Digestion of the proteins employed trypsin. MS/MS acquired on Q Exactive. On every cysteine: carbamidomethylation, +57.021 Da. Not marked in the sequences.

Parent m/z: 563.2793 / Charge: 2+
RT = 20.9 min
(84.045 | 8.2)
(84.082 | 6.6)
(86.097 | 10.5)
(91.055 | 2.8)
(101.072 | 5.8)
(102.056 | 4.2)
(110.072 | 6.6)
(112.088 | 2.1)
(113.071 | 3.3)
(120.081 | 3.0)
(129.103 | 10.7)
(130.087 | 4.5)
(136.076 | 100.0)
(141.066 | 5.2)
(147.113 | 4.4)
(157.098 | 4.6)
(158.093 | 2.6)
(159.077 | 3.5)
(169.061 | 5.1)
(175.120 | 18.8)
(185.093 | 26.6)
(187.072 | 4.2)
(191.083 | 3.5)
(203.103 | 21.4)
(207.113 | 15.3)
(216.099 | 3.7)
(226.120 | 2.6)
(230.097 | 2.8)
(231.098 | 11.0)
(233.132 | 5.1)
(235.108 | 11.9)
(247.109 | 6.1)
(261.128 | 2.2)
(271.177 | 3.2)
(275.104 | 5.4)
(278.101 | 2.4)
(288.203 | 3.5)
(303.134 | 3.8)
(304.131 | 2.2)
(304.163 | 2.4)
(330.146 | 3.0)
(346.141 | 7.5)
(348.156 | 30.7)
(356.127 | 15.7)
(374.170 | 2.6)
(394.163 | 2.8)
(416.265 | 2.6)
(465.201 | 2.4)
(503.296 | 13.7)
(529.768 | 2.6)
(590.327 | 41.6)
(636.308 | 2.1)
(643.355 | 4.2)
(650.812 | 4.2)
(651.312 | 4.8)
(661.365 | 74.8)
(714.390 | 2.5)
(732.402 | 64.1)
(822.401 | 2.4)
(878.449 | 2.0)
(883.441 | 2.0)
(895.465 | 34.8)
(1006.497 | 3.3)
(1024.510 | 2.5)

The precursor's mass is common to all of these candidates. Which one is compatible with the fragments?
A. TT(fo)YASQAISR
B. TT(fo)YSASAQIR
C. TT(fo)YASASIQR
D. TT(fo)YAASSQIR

TT(fo)YAASSQIR, labeled D.

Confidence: 90%
Fragment matches: imm Q-NH3 (84.045), imm L/I (86.097), imm Q (101.072), imm R-NH3 (112.088), imm Y (136.076), internal AS-H2O (141.066), y(1)-NH3 (158.093), internal AS (159.077), y(1) (175.120), a(2) (203.103), internal YA-CO (207.113), internal SQ (216.099), b(2) (231.098), internal YA (235.108), y(2)-NH3 (271.177), y(2) (288.203), internal ASSQ (374.170), b(3) (394.163), y(3) (416.265), b(4) (465.201), y(4) (503.296), y(5) (590.327), y(6)-H2O (643.355), y(6) (661.365), y(7)-H2O (714.390), y(7) (732.402), y(8) (895.465), y(9)-H2O (1006.497), y(9) (1024.510)